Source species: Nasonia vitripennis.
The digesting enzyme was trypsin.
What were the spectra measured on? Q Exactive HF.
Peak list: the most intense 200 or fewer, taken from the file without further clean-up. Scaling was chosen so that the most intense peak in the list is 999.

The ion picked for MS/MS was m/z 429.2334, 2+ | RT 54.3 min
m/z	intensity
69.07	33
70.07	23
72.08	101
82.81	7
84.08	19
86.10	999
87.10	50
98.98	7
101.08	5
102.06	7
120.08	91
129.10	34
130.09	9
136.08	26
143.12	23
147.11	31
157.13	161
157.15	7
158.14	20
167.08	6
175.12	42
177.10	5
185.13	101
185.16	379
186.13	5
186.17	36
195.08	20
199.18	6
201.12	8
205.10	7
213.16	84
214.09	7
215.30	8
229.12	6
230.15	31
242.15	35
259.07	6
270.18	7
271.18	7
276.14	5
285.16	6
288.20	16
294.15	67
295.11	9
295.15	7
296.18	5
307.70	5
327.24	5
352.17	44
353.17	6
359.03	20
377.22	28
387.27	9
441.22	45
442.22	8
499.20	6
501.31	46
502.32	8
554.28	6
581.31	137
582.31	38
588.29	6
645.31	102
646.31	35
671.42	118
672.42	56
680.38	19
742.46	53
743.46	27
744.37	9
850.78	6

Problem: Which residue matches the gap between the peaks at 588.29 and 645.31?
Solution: A difference of 57.02 is observed; it matches glycine (G), residue mass 57.02.

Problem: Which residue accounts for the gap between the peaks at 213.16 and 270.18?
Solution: The step is 57.02; glycine (G) has residue mass 57.02 and matches it.

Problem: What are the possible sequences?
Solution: IVGFFM(ox)K (confident, 99%)

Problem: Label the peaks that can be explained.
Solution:
  147.11 y1
  294.15 y2
  441.22 y3
  588.29 y4
  645.31 y5
  744.37 y6
  213.16 b2
  270.18 b3
  129.10 y1-18
  130.09 y1-17
  230.15 y2-64
  276.14 y2-18
  377.22 y3-64
  581.31 y5-64
  680.38 y6-64
  185.16 a2
  177.10 internal GF-28
  205.10 internal GF
  295.11 internal FM(ox)
  352.17 internal GFF
  499.20 internal GFFM(ox)
  72.08 V immonium
  84.08 K-17 immonium
  86.10 L/I immonium
  120.08 F immonium
  87.10 L/I immonium isotope
  186.17 a2 isotope
  295.15 y2 isotope
  353.17 internal GFF isotope
  442.22 y3 isotope
  582.31 y5-64 isotope
  646.31 y5 isotope